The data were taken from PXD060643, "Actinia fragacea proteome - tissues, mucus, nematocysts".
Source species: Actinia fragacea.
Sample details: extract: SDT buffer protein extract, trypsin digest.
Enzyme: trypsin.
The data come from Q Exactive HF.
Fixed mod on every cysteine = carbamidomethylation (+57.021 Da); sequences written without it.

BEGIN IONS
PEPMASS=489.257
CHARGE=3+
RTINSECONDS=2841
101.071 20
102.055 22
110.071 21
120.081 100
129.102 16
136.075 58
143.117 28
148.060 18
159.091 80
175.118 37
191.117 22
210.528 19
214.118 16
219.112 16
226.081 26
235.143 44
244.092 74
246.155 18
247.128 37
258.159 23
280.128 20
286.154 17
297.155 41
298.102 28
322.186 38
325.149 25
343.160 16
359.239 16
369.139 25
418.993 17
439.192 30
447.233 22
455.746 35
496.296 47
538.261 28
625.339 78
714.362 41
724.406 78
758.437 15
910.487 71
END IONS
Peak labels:
* 101.071 = a1
* 102.055 = immonium E
* 110.071 = immonium H
* 159.091 = immonium W
* 175.118 = y1
* 214.118 = AAA internal
* 226.081 = b2-H2O
* 244.092 = b2
* 246.155 = y2
* 258.159 = VW-CO internal
* 286.154 = VW internal
* 298.102 = b3-NH3
* 322.186 = HIA internal
* 359.239 = y3
* 369.139 = b4-NH3
* 439.192 = b5-H2O
* 447.233 = y7-NH3 2+
* 455.746 = y7 2+
* 496.296 = y4
* 538.261 = b6-H2O
* 625.339 = y5
* 724.406 = y6
* 910.487 = y7
First choice: QDAAAVWVEHIAR
Confidence: 99%
Chemical formula: C65H100N20O19; Explained intensity: 61%; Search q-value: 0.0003; Source protein: Uncharacterized protein LOC116293127 (LOC116293127, A0A6P8HN24); Stretches of unproven order: Q1-D2, A3-V6